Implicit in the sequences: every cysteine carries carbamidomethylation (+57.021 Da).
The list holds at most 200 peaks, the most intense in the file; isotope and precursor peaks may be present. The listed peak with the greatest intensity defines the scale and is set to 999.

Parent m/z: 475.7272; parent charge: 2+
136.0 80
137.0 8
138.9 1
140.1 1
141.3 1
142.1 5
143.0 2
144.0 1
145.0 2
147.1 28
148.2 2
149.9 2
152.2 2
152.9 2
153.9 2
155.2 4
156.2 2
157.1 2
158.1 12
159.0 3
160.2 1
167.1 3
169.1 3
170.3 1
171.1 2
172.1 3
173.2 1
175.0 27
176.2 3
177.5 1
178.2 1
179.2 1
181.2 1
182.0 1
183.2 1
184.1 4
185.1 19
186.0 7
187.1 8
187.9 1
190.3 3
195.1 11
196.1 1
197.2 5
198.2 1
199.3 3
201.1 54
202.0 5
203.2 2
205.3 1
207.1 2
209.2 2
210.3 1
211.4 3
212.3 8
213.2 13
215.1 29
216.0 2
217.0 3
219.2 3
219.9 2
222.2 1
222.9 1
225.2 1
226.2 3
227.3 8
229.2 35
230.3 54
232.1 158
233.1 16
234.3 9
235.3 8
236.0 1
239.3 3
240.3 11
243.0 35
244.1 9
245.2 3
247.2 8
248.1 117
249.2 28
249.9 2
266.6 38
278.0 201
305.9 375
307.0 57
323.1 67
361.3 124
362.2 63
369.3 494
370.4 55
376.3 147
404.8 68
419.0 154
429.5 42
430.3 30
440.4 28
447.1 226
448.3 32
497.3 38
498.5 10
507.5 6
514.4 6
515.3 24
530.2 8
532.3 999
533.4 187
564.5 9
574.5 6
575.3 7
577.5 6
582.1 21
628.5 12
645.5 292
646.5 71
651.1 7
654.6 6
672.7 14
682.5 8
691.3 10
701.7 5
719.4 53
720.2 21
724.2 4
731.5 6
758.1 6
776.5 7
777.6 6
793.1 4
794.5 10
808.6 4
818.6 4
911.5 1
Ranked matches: {"(+27.99)-GGYLYHGR": "85%", "none of these": "15%"}
Formula: C43H59N13O12 | Calculated mass: 949.4406 Da | Precursor mass error: -0.8 ppm | Explained intensity: 68% | Cleavages seen: 6 of 7 | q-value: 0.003 | Order not fixed by the main ion series: G1-G2
Fragment ions: 175.0 y1 +R | 232.1 y2 +G | 369.3 y3 +H | 532.3 y4 +Y | 266.6 y4++ | 645.5 y5 +L | 323.1 y5++ | 404.8 y6++ +Y | 305.9 b3 +(+27.99)-GGY | 419.0 b4 +L | 582.1 b5 +Y | 719.4 b6 +H | 215.1 y2-NH3 | 515.3 y4-NH3 | 278.0 a3 | 136.0 imm. Y | 370.4 y3 isotope | 533.4 y4 isotope | 646.5 y5 isotope

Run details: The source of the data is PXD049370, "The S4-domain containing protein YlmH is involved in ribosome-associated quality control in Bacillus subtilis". Organism(s): Bacillus subtilis subsp. subtilis str. 168. Sample details: strain: 168; material: cells; medium: LB; extract: anti-FLAG affinity pull-down, in-gel tryptic digest. The protease here was trypsin. Mass spectrometer used: Q Exactive Plus. Fragment tolerance: 0.5 m/z.